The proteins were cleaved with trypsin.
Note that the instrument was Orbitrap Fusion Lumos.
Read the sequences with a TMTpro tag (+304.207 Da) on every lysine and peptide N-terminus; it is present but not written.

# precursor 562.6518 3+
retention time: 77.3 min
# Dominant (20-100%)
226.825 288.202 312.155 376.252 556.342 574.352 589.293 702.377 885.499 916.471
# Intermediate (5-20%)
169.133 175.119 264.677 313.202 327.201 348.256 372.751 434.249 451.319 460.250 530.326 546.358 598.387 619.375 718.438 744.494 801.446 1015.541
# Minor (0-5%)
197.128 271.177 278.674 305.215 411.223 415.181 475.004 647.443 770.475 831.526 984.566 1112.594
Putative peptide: APTPVDVIEGDIR
Reliability: confident
Alternative assignments: none found
Calculated monoisotopic mass: 1684.9320 Da
Bonds covered: 10 of 12
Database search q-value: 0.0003
Residues the ladder does not order: P2-T3, G10-D11
Fragment annotation: y1+ 175.119 | y2+ 288.202 | y4+ 460.250 | y5+ 589.293 | y6+ 702.377 | y7+ 801.446 | y8+ 916.471 | y9+ 1015.541 | y10+ 1112.594 | b1+ 376.252 | b3+ 574.352 | b5+ 770.475 | b6+ 885.499 | b7+ 984.566 | y2-NH3+ 271.177 | b3-H2O+ 556.342 | a1+ 348.256 | a3+ 546.358 | int PV-CO 169.133 | int PV 197.128 | int PVD 312.155 | int PVDV 411.223 | int IEGD 415.181 | tag ion 305.215
Probably co-isolated: SQVVLLPPVK, 3+, precursor 563.37. Ions: y1+ 451.319 | b3+ 619.375 | y3+ 647.443 | b4+ 718.438 | y4+ 744.494 | b5+ 831.526